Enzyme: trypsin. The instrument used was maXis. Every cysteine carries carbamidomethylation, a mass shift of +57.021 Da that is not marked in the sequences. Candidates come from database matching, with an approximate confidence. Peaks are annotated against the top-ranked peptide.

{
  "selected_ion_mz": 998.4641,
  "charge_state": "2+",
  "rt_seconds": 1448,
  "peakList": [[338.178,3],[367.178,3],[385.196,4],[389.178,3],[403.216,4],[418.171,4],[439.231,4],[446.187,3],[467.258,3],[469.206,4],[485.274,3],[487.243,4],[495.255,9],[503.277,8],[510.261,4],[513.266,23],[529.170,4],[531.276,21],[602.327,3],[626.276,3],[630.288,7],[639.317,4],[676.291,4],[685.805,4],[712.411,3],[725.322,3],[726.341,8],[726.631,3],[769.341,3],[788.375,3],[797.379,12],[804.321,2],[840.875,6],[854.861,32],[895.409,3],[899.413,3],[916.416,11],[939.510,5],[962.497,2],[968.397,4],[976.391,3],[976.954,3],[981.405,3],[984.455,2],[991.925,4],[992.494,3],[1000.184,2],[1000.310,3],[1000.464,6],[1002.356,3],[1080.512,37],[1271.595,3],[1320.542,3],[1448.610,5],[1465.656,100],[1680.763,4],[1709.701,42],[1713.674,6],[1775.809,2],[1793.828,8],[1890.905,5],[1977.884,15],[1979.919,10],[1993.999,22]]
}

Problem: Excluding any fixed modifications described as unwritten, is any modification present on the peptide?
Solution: No.

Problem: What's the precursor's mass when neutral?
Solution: Subtract 1.00728 from the m/z and multiply the result by 2: 1994.914 Da.

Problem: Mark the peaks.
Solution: 338.178 = y2; 439.231 = y3; 510.261 = y4; 639.317 = y5; 726.341 = y6; 797.379 = y7; 1080.512 = y9; 1465.656 = y12; 1680.763 = y15; 840.875 = y15²⁺; 1793.828 = y16; 403.216 = b4; 531.276 = b6; 788.375 = b8; 916.416 = b9; 676.291 = y11-NH3²⁺; 1448.610 = y12-NH3; 1775.809 = y16-H2O; 513.266 = b6-H2O

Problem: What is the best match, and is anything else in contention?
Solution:
1) TTLSGAPCQPWASEATYR (0.99)

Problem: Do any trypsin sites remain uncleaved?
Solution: No missed sites.

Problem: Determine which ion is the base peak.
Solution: m/z 1465.656 = y12; the last 12 residues (PCQPWASEATYR), charge 1+.